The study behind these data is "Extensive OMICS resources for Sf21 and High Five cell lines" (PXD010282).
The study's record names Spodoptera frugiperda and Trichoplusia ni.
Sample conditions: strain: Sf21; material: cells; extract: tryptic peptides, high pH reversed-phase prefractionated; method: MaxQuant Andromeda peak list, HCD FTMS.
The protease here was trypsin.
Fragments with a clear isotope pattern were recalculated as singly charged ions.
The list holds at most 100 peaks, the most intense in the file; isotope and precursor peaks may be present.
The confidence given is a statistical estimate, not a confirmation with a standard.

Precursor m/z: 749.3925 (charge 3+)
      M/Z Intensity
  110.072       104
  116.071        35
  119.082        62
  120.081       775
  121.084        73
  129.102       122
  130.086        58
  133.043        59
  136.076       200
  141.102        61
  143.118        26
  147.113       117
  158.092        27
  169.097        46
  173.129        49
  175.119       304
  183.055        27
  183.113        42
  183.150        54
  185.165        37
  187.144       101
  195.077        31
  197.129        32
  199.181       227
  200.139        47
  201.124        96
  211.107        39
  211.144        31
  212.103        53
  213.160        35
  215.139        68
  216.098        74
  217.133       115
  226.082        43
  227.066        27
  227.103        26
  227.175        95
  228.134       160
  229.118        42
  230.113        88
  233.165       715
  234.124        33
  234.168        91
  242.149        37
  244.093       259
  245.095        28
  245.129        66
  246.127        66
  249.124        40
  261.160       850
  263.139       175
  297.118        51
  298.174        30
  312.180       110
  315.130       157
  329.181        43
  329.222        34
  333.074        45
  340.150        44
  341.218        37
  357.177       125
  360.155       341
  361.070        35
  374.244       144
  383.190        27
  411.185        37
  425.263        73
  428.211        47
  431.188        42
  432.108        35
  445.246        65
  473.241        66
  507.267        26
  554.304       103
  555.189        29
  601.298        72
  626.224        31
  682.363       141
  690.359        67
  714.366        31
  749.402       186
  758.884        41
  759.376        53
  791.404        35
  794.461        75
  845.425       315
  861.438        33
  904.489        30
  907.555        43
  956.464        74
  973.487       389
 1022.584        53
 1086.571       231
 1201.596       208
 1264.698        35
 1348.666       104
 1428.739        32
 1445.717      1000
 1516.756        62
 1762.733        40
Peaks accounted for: 1445.717 = y11; 261.160 = b2; 120.081 = imm. F; 233.165 = a2; 973.487 = y7; 360.155 = internal PFD; 845.425 = y6; 175.119 = y1; 244.093 = internal NE; 1086.571 = y8; 199.181 = internal LI-CO; 1201.596 = y9; 136.076 = imm. Y; 228.134 = internal IN; 315.130 = internal NEA; 374.244 = b3; 682.363 = y5; 357.177 = internal INE; 217.133 = internal PF-CO; 312.180 = y2; 1348.666 = y10; 110.072 = imm. H; 554.304 = y4; 201.124 = internal DI-CO; 227.175 = internal LI; 234.168 = a2 M+1; 216.098 = internal NE-CO; 956.464 = y7-NH3; 425.263 = y3; 121.084 = imm. F M+1; 601.298 = y9 2+; 473.241 = internal PFDI; 245.129 = internal PF; 1516.756 = y12; 141.102 = internal AP-CO; 297.118 = internal NEA-H2O; 200.139 = internal IN-CO; 428.211 = internal INEA; 169.097 = internal AP; 226.082 = internal NE-H2O; 229.118 = internal DI; 758.884 = y12 2+; 242.149 = internal IQ; 341.218 = internal IIN; 245.095 = internal NE M+1; 158.092 = y1-NH3
Suggested sequence: FLIINEAPFDIQYQELHR (confidence 99%)
Mods: none
Formula: C105H156N26O29
Monoisotopic mass: 2245.1532 Da
Intensity explained: 75%
Bond coverage: 14 of 17
Precursor neutral mass: 2245.156 Da
Peptide ends: one end was not made by the enzyme
Order not fixed by the main ion series: F1-L2, I4-E6